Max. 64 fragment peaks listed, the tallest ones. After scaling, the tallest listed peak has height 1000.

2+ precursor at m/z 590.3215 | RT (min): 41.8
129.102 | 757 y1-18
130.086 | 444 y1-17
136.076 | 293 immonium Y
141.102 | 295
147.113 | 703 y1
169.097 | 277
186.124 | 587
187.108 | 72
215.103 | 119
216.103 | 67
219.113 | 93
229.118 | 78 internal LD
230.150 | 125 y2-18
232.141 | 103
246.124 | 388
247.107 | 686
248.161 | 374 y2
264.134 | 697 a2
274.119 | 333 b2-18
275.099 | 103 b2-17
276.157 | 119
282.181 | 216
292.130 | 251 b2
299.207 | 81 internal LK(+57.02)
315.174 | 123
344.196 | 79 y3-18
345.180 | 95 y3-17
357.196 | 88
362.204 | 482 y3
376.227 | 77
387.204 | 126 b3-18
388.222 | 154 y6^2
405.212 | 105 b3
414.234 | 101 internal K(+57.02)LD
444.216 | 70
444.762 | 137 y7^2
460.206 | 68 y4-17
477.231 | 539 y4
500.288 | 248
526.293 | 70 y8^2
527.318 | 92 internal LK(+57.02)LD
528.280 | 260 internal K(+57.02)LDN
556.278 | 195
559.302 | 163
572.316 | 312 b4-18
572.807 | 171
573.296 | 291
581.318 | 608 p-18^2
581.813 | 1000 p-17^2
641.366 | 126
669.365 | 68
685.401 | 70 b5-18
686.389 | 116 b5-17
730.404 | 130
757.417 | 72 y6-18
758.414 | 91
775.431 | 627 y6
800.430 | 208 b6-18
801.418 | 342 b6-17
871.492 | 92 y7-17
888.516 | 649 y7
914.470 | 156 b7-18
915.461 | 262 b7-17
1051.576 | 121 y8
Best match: QYLK(+57.02)LDNTK [moderate, 75%]
Neutral mass: 1178.628 Da

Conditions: The sample comes from Bombyx mori. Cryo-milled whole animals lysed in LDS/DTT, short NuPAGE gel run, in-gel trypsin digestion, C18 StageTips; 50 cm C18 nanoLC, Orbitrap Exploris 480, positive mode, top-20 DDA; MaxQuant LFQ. Conditions of this sample: material: whole animal; time: egg, freshly laid (white); stage: egg. Digested with trypsin. Fragmentation: HCD; instrument: Orbitrap Exploris 480.